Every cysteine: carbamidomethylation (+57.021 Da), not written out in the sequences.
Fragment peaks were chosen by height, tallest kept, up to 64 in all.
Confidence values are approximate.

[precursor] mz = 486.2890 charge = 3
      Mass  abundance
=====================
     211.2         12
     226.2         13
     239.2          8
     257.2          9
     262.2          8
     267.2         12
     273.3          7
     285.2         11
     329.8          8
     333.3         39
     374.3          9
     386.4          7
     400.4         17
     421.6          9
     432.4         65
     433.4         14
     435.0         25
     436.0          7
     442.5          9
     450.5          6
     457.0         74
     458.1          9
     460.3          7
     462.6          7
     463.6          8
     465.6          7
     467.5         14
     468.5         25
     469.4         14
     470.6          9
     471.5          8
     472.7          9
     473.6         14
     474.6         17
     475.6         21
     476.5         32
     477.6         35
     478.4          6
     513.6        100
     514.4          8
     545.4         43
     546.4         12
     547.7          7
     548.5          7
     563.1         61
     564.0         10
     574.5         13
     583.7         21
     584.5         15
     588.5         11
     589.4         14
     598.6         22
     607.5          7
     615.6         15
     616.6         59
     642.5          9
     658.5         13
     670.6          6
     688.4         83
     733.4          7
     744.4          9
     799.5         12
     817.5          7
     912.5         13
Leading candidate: KPHPEPLLLVASR, probability 0.99
Chemical formula: C67H113N19O17; Cleavages seen: 9 of 12; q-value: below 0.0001; Observed mass: 1455.845 Da; Residues the ladder does not order: K1-P2, H3-P4, S12-R13
Peak identities:
262.2	y2
333.3	y3
432.4	y4
545.4	y5
273.3	y5^2
658.5	y6
329.8	y6^2
386.4	y7^2
435.0	y8^2
616.6	y11^2
226.2	b2
460.3	b4
589.4	b5
799.5	b7
400.4	b7^2
912.5	b8
457.0	b8^2
513.6	b9^2
563.1	b10^2
598.6	b11^2
607.5	y11-H2O^2
433.4	y4 13C
546.4	y5 13C

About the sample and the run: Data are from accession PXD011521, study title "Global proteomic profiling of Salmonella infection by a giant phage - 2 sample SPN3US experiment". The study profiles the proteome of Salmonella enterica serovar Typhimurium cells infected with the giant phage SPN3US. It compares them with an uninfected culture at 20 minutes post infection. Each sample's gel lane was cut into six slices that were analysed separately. Enzymatic digestion was performed using trypsin. Acquisition instrument: LTQ Orbitrap Velos. Fragment masses are of low resolution, good to about 0.5 m/z.